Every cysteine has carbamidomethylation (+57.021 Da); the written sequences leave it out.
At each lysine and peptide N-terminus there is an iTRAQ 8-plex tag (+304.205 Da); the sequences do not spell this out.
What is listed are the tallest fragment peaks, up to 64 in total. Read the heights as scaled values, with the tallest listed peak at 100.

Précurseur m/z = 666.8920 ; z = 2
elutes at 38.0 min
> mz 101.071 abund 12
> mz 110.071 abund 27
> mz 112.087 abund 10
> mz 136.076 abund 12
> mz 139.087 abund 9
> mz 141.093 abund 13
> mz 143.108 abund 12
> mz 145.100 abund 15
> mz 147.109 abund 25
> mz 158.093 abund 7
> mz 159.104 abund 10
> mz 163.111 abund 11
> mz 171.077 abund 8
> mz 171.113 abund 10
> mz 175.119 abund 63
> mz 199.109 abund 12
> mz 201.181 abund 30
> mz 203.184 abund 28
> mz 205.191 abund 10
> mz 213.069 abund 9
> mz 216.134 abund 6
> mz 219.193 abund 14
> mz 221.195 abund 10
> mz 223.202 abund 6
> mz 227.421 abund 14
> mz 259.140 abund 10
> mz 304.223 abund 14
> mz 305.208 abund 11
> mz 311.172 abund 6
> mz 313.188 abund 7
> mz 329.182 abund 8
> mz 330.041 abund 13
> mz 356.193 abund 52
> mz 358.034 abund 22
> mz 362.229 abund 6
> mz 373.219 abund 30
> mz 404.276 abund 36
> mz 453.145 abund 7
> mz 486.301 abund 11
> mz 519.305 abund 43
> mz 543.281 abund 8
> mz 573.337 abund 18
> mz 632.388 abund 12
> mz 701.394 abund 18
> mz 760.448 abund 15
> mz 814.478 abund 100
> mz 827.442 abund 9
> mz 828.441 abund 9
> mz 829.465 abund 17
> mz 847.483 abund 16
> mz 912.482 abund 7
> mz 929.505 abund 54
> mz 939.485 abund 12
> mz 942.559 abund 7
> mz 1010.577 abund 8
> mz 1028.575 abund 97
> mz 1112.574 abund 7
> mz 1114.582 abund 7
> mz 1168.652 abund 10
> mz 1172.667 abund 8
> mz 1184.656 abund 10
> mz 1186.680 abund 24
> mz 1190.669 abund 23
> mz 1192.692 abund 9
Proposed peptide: VDLQSLPTR
Posterior probability: 0.99
Chemical formula: C51[13C]7H101N16[15N]O18
Calculated monoisotopic mass: 1331.7716 Da
Error: -1.6 ppm
Cleavages seen: 7 of 8
Protein: Protein dpy-30 homolog (DPY30, A0A452FJT9)
Protein positions: 46-54
Taxon: Capra hircus
Residues the ladder does not order: P7-T8
What each peak is:
mz,ion
175.119,y(1)
373.219,y(3)
486.301,y(4)
573.337,y(5)
701.394,y(6)
814.478,y(7)
929.505,y(8)
404.276,b(1)
519.305,b(2)
632.388,b(3)
760.448,b(4)
847.483,b(5)
158.093,y(1)-NH3
259.140,y(2)-NH3
356.193,y(3)-NH3
912.482,y(8)-NH3
829.465,b(5)-H2O
942.559,b(6)-H2O
171.113,internal PT-CO
199.109,internal PT
311.172,internal LQS-H2O
329.182,internal LQS
101.071,immonium Q
112.087,immonium R-NH3

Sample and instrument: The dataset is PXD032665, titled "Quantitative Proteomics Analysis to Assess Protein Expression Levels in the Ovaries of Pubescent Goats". The sample was prepared from Capra hircus. Experimental condition: strain: Anhui white goat; material: ovary; itraq mix: prepubertal and pubertal ovaries. Protease used: trypsin. The spectra were recorded on Q Exactive HF.